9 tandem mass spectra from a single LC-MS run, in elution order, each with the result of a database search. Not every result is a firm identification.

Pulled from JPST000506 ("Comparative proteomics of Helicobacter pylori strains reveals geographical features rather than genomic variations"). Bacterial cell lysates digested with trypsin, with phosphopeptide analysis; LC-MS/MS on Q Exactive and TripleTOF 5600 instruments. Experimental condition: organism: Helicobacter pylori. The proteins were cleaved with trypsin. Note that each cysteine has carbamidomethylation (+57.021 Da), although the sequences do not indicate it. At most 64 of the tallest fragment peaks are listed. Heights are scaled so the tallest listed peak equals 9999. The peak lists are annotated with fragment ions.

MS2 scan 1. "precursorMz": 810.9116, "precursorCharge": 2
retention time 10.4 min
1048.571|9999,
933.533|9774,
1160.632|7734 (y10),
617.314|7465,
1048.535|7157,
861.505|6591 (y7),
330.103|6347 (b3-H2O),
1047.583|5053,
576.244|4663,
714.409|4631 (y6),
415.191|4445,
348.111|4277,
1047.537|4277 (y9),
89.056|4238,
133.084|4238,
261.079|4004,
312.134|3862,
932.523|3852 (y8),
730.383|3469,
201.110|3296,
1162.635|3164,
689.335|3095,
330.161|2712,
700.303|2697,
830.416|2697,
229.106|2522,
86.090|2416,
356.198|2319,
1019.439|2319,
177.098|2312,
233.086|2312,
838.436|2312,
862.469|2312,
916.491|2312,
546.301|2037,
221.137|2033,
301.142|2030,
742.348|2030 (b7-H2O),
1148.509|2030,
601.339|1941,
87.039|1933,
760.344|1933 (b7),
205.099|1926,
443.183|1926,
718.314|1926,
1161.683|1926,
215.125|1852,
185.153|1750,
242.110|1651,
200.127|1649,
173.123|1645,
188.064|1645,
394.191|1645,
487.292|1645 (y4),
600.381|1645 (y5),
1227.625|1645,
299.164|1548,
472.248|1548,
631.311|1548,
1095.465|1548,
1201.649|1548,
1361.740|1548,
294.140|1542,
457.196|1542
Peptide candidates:
  MESLLDAFNIQAIR (confidence 90%)
Intensity explained: 21% | Precursor neutral mass: 1619.809 Da

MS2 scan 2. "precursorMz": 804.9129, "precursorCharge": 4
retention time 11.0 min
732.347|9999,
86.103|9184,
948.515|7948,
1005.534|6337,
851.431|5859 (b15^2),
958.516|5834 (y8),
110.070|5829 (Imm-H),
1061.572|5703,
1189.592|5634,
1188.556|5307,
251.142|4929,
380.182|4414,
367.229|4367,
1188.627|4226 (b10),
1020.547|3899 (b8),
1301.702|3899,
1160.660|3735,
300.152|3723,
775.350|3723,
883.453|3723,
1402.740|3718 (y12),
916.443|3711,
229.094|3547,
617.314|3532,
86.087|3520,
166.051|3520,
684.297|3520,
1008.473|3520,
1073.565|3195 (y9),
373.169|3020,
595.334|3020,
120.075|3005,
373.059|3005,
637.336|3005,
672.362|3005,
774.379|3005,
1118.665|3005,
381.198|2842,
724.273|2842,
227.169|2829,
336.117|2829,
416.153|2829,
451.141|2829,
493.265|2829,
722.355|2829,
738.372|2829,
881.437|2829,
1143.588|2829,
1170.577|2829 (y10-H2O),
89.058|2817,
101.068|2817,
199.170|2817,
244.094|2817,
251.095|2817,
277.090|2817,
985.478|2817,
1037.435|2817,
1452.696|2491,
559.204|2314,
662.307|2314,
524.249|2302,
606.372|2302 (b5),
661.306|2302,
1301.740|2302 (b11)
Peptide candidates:
  IHEILEREPAIVDGELTLDDAIHTIEFK (confidence 90%)
Intensity explained: 17% | Precursor neutral mass: 3215.622 Da

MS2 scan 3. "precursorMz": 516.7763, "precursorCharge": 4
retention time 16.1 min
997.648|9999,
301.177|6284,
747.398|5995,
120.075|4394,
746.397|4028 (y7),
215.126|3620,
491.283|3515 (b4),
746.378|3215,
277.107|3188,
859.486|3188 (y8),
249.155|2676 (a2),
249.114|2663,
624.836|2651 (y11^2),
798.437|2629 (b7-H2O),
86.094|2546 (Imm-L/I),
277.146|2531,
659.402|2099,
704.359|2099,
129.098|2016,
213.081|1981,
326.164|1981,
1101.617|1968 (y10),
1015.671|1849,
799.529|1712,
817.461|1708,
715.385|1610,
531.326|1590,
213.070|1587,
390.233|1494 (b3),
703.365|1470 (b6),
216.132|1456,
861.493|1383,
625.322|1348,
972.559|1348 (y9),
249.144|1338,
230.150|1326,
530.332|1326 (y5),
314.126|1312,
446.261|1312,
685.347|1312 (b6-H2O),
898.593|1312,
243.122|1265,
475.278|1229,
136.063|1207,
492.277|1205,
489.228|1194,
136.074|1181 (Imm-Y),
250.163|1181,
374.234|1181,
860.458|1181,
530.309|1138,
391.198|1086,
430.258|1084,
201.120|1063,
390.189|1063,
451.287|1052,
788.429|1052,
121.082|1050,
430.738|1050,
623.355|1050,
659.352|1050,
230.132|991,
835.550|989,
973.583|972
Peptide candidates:
  YILTPDIFEILSETKPGK (confidence 99%)
Intensity explained: 24% | Precursor neutral mass: 2063.076 Da

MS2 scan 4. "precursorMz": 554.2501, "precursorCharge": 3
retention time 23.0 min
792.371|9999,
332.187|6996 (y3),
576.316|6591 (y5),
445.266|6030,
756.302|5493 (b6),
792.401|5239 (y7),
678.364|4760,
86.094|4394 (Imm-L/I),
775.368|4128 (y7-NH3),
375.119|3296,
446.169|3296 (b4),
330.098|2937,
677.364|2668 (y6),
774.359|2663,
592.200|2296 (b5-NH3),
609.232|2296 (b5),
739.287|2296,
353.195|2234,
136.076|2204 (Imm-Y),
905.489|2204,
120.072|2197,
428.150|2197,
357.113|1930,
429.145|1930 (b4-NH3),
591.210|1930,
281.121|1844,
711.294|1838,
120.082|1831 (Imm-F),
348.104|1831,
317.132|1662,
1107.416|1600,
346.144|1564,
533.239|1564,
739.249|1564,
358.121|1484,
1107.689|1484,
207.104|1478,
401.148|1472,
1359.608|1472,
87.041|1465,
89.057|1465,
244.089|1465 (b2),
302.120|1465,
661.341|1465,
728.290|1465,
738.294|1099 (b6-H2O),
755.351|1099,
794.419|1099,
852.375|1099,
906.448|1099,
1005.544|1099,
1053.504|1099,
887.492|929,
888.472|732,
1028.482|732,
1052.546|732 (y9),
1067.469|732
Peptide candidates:
  ENMAYFIDTMLGQK (confidence 98%)
Intensity explained: 39% | Precursor neutral mass: 1659.728 Da

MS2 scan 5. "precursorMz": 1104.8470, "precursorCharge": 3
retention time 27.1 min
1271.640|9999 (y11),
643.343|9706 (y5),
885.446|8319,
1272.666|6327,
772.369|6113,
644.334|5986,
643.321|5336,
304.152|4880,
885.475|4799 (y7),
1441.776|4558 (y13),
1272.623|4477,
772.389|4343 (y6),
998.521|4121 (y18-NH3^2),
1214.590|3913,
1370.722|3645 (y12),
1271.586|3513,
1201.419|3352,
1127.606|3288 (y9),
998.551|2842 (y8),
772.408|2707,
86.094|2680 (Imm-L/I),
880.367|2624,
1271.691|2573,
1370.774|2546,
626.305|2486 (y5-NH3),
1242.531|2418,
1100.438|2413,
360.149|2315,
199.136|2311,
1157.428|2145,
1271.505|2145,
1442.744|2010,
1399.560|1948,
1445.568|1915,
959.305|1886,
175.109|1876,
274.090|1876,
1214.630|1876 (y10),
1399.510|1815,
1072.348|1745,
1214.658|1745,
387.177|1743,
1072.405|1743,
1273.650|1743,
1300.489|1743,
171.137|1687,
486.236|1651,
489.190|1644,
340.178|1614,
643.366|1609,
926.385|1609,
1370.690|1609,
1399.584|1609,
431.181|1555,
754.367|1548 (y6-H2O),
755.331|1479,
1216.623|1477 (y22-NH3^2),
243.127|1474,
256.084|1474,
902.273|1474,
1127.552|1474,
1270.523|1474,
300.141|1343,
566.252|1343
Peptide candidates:
  VVSDDCSTHEGIEITDIAVGSELIEPLEER (confidence 90%)
Intensity explained: 31% | Precursor neutral mass: 3311.519 Da

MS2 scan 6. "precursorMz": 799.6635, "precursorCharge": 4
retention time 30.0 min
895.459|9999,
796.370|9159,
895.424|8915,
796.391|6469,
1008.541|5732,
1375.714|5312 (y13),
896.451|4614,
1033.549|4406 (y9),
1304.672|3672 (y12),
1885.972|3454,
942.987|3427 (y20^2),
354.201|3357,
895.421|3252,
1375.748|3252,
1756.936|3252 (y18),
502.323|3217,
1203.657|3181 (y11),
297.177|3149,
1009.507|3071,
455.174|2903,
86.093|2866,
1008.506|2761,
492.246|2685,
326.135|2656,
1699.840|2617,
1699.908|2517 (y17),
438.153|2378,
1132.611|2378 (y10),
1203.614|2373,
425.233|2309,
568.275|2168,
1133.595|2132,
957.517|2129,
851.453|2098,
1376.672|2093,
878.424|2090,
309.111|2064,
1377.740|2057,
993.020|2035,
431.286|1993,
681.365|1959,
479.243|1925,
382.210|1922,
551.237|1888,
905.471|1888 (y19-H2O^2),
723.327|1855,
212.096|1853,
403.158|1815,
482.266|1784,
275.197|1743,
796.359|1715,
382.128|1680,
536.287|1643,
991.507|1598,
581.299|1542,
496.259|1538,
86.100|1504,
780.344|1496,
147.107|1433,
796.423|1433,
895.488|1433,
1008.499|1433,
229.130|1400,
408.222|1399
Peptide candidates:
  (+42.01)-MDQEILDVLIVGAGPGGIATAVECEIAGVKK (confidence 90%)
Intensity explained: 17% | Precursor neutral mass: 3194.625 Da

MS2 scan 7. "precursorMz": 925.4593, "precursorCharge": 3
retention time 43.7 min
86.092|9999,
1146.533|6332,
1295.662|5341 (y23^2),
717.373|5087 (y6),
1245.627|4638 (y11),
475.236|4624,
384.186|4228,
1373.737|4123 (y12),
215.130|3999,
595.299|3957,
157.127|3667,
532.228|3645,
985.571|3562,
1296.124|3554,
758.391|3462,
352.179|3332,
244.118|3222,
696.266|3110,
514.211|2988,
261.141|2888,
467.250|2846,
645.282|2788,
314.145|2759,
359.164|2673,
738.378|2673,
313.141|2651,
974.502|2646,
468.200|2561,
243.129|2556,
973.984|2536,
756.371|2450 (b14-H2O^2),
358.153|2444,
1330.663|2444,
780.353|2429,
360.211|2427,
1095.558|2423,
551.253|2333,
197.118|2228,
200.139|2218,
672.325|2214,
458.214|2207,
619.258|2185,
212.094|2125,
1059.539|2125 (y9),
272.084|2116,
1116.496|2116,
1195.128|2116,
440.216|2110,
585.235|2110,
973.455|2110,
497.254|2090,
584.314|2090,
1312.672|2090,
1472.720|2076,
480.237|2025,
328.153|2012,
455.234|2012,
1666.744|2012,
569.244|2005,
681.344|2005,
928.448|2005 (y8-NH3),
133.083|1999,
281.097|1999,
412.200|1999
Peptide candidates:
  IASDSLEISQEIDKVSNDILEDVNK (confidence 60%)
  something else (confidence 40%)
Precursor neutral mass: 2773.356 Da

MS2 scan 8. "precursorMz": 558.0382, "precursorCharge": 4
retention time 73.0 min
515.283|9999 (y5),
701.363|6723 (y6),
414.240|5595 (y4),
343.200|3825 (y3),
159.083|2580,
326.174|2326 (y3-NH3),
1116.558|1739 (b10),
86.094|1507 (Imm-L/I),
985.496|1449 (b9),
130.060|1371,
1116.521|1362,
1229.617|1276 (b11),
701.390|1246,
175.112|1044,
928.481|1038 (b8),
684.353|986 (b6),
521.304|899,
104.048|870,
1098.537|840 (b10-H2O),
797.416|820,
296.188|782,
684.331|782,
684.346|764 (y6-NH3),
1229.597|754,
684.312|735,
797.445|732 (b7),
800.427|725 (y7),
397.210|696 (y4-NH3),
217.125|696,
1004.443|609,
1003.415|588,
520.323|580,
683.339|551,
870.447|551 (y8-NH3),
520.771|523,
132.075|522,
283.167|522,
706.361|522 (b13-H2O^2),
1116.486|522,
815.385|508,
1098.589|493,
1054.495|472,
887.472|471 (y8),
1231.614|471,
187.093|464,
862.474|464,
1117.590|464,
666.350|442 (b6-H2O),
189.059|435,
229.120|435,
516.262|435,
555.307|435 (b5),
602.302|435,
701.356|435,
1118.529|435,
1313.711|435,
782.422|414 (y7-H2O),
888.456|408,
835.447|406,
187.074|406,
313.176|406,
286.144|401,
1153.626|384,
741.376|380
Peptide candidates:
  LPSKEELMGMLLSVWTAPAR (confidence 99%)
Intensity explained: 61% | Precursor neutral mass: 2228.124 Da

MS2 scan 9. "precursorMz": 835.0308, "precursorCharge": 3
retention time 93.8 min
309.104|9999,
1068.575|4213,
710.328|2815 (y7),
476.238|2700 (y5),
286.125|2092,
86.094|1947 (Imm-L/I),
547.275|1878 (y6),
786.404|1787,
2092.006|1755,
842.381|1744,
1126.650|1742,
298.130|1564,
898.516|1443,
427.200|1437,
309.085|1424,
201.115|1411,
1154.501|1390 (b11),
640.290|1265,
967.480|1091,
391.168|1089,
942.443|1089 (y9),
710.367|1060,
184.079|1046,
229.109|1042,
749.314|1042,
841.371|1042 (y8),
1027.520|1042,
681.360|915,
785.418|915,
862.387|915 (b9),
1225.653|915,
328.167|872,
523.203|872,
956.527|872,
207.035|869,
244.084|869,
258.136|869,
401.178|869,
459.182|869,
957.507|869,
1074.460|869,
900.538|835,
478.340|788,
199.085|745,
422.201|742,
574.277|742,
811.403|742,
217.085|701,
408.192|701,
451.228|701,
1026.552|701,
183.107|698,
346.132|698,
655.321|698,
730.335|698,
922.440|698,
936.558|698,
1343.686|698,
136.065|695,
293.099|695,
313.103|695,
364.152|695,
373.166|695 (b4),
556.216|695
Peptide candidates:
  SGIDVFGDAYEYLMTMYASNAGK (confidence 90%)
Intensity explained: 18% | Precursor neutral mass: 2502.071 Da